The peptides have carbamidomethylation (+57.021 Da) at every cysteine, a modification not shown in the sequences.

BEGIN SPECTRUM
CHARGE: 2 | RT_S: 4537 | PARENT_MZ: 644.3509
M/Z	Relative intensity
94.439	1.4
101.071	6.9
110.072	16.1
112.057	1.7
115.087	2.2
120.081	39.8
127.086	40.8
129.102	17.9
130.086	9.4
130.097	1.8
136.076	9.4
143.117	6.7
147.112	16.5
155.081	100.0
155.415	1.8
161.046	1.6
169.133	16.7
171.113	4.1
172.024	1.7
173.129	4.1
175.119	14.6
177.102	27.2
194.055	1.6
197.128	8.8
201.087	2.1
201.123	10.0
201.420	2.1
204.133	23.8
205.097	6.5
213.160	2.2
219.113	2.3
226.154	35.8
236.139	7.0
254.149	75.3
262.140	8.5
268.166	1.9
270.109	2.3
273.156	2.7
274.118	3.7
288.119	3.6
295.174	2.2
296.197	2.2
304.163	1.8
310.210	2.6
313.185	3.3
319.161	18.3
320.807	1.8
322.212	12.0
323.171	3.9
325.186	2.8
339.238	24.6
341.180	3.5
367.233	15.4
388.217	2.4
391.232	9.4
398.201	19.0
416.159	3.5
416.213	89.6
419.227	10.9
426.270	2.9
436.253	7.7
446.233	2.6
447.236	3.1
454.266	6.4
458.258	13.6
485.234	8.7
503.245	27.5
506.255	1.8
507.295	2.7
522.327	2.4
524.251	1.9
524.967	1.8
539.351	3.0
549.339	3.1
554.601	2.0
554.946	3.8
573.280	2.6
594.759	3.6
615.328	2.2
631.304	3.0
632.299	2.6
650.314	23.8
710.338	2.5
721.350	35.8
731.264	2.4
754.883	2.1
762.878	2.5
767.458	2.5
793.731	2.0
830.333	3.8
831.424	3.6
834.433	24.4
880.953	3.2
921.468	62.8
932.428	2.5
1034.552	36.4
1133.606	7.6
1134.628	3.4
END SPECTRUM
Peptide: GPVLSLAFSPN[Deamidated]GK
Reliability: 0.99
Competing matches: n/a
Formula: C59H94N14O18
Calculated mass: 1286.6871 Da
Bonds covered: 11 of 12
Annotation: y(1) = 147.11 | y(2) = 204.13 | y(3) = 319.16 | y(4) = 416.21 | y(5) = 503.25 | y(6) = 650.31 | y(7) = 721.35 | y(8) = 834.43 | y(9) = 921.47 | y(10) = 1034.55 | b(2) = 155.08 | b(3) = 254.15 | b(4) = 367.23 | b(5) = 454.27 | y(1)-H2O = 129.10 | y(1)-NH3 = 130.09 | y(4)-H2O = 398.20 | y(5)-H2O = 485.23 | y(6)-H2O = 632.30 | b(3)-H2O = 236.14 | b(5)-H2O = 436.25 | b(6)-H2O = 549.34 | a(2) = 127.09 | a(3) = 226.15 | a(4) = 339.24 | a(5) = 426.27 | PV-CO internal = 169.13 | LS-CO internal = 173.13 | PV internal = 197.13 | LS internal = 201.12 | VL internal = 213.16 | AF internal = 219.11 | PN[Deamidated]G internal = 270.11 | PVL internal = 310.21 | SLAF internal = 419.23 | Imm-F = 120.08

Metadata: The sample originates from Homo sapiens. Recorded for this sample: method: label-free. Proteolytic enzyme: trypsin. Fragmentation used: HCD.